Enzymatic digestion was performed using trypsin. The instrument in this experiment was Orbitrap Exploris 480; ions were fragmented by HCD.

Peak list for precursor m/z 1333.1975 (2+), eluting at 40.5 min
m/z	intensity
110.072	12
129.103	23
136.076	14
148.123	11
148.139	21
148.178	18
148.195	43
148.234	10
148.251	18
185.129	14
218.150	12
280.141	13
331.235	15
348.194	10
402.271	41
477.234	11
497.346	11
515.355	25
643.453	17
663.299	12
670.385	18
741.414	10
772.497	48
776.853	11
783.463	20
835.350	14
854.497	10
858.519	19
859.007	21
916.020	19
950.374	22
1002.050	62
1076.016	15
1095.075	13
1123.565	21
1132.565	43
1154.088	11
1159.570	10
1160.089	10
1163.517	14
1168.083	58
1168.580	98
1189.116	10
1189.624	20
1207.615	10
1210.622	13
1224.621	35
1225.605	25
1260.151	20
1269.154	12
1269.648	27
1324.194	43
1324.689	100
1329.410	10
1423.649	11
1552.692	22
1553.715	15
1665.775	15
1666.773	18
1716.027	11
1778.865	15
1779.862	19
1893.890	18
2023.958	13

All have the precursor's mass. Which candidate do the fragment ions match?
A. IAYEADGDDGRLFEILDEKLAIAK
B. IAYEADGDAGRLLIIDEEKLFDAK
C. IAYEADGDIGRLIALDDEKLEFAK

IAYEADGDDGRLFEILDEKLAIAK, choice A. How many b and y ions match? 29 for A, 12 for B and 12 for C.

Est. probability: 99%
Peak annotations: 218.150: y2; 331.235: y3; 402.271: y4; 515.355: y5; 643.453: y6; 772.497: y7; 1716.027: y15; 858.519: y15++; 916.020: y16++; 1002.050: y18++; 1095.075: y20++; 185.129: b2; 348.194: b3; 477.234: b4; 663.299: b6; 835.350: b8; 950.374: b9; 1163.517: b11; 1423.649: b13; 1552.692: b14; 776.853: b14++; 1665.775: b15; 1778.865: b16; 1893.890: b17; 1076.016: b19++; 1132.565: b20++; 1168.083: b21++; 1224.621: b22++; 1260.151: b23++; 129.103: y1-H2O; 1123.565: b20-H2O++; 1159.570: b21-NH3++; 1324.194: prec-H2O++; 1324.689: prec-NH3++; 136.076: imm Y; 1168.580: b21++ isotope; 1666.773: b15 isotope; 1779.862: b16 isotope